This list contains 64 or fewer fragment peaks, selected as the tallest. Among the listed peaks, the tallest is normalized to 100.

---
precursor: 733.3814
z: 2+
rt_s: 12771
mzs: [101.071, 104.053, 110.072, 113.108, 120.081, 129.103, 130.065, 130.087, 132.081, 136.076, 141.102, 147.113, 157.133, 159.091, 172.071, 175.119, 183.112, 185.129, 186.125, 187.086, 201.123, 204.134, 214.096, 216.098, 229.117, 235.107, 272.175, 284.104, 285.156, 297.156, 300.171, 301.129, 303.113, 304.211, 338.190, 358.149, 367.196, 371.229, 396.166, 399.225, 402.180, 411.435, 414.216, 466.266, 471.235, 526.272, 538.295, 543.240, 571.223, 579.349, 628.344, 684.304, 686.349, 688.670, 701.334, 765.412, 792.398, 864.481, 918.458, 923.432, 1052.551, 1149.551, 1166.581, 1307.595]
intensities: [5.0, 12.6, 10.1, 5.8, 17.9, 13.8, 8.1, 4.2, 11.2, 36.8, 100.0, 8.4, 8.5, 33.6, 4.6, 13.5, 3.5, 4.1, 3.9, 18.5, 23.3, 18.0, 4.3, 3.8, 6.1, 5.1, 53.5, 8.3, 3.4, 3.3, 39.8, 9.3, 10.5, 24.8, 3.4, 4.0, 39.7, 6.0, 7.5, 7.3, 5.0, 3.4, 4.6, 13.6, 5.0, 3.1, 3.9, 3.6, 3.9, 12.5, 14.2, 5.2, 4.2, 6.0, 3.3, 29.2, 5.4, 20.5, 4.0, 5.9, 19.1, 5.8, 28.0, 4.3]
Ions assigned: 104.053: immonium M, 129.103: y1-H2O, 130.087: y1-NH3, 136.076: immonium Y, 147.113: y1, 159.091: immonium W, 172.071: int NG, 186.125: y2-H2O, 204.134: y2, 272.175: a2, 300.171: b2, 301.129: int WN, 303.113: int NGM, 358.149: int WNG, 367.196: y3, 399.225: int VGEL, 402.180: int NGMV, 414.216: b3, 466.266: y4, 471.235: b4, 579.349: y5, 765.412: y7, 864.481: y8, 1052.551: y10, 1149.551: y11-NH3, 1166.581: y11
Sequences that fit:
1. IWNGMVGELVYGK (high, 99%)
Modifications: none
Theoretical neutral mass: 1464.7435 Da
Matched intensity: 54%
Cleavages seen: 10 of 12
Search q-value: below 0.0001
Neutral mass: 1464.748 Da

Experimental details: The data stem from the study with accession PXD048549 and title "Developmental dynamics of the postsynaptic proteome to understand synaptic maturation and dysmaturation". Organisms in this study: Callithrix jacchus and Mus musculus. Conditions of this sample: health: normal; time: adult; extract: postsynaptic density fraction. Digestion: trypsin. Acquired on Q Exactive HF-X with HCD.